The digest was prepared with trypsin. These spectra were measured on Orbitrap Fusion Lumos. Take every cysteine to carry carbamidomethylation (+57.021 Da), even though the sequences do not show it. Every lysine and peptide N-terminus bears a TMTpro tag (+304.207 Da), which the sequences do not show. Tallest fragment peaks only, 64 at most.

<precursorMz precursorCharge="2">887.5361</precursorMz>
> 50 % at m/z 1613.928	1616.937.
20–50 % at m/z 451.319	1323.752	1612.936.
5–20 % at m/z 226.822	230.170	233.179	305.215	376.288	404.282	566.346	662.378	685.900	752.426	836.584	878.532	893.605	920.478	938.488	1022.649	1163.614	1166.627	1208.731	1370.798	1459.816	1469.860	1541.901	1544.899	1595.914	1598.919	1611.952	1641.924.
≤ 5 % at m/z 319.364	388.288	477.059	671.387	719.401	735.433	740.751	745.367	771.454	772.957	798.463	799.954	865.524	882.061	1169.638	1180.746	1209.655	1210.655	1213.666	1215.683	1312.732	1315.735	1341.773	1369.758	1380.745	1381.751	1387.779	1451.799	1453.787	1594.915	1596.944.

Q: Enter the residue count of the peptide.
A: A total of 7 residues.

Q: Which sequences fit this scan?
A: {"VKGEWDK": 0.99}

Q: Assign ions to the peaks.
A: y1 (451.319), b6 (1323.752), b1 (404.282), b2 (836.584), y5 (938.488), y6 (1370.798), b4 (1022.649), y3 (752.426), whole tag (305.215), b6++ (662.378), y2 (566.346), parent-H2O++ (878.532), b5 (1208.731), a1 (376.288), b3 (893.605), y6++ (685.900), y5-H2O (920.478)

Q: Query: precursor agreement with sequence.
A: The mass error is -1.7 ppm, as the calculated m/z is 887.5376.

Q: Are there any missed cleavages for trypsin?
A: missed=1; after K2.

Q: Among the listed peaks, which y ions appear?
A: y1, y2, y3, y5 and y6.